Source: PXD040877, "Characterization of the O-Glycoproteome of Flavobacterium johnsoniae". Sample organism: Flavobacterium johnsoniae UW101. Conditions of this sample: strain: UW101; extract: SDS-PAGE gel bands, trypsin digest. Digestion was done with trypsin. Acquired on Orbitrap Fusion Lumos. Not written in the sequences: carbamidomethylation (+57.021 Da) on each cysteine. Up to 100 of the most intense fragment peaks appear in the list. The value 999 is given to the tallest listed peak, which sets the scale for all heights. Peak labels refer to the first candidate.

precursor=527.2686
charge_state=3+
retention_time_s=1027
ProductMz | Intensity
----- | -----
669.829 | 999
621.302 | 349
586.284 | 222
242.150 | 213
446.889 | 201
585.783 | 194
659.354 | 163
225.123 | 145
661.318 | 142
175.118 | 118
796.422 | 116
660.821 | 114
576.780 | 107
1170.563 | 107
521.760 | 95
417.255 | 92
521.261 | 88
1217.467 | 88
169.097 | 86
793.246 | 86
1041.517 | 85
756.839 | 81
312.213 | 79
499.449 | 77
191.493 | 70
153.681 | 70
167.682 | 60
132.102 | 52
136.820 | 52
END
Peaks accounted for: y1 +R 175.118, y3 +NK 417.255, y5 +NQ 659.354, y6 +H 796.422, y9 +GST 1041.517, y9^2+ 521.261, y10 +E 1170.563, y10^2+ 585.783, y11^2+ +A 621.302, y12^2+ +P 669.829, y12^3+ 446.889, b2 +LQ 242.150, y10-18^2+ 576.780, y12-18^2+ 660.821, y12-17^2+ 661.318, b2-17 225.123, int(PA) 169.097, y9^2+ isotope 521.760, y10^2+ isotope 586.284
Proposed sequence: LQPAEGSTHNQNKR (confidence 0.99)
Error: -1.5 ppm
Share of listed intensity explained: 84%
Cleavages seen: 8 of 13
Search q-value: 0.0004
Protein match: Large ribosomal subunit protein uL15 (rplO, A5FN02)
Location: 6-19
Precursor neutral mass: 1578.784 Da
Termini: one end was not made by the enzyme
Order not fixed by the main ion series: L1-Q2, G6-T8, N10-Q11, N12-K13